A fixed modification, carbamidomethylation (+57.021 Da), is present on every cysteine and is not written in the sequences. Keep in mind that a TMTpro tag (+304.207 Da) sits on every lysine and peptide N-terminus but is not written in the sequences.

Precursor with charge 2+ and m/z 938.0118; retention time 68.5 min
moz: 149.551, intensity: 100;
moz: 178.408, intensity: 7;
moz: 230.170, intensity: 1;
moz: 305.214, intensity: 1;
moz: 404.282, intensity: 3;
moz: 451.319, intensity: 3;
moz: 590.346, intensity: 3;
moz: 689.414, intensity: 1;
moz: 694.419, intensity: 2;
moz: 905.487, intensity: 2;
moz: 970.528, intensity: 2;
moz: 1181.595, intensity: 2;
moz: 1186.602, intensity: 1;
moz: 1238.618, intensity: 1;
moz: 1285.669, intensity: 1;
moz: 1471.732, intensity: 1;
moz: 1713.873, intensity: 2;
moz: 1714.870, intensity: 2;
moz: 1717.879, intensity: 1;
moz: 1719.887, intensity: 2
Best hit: VADVTDFEGWK
Chance of being right: 0.99
Chemical formula: C74[13C]14H133N15[15N]4O25
Monoisotopic mass: 1874.0071 Da
Precursor error: +1.0 ppm
Explained intensity: 17%
Bonds covered: 7 of 10
Protein match: Galectin-3-binding protein (LGALS3BP, Q08380)
Protein positions: 531-541
Organism: Homo sapiens
Precursor neutral mass: 1874.009 Da
Termini: one end was not made by the enzyme
Ion assignments:
- 305.21: intact tag
- 404.28: b1
- 451.32: y1
- 590.35: b3
- 689.41: b4
- 694.42: y3
- 905.49: b6
- 970.53: y5
- 1181.60: b8
- 1186.60: y7
- 1238.62: b9
- 1285.67: y8
- 1471.73: y10

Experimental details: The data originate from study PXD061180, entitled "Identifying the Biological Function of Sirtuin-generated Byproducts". The biological material was derived from Homo sapiens. Conditions of this sample: strain: HCT116; material: cell lysate; extract: soluble fraction after 48-58 °C heat gradient; multiplexed treatments: water control, O-acetyl-ADP-ribose, ADP-ribose, nicotinamide, NAD, AMP (1 mM each). The peptides come from proteins digested with trypsin. Which instrument and fragmentation? Orbitrap Fusion Lumos and HCD.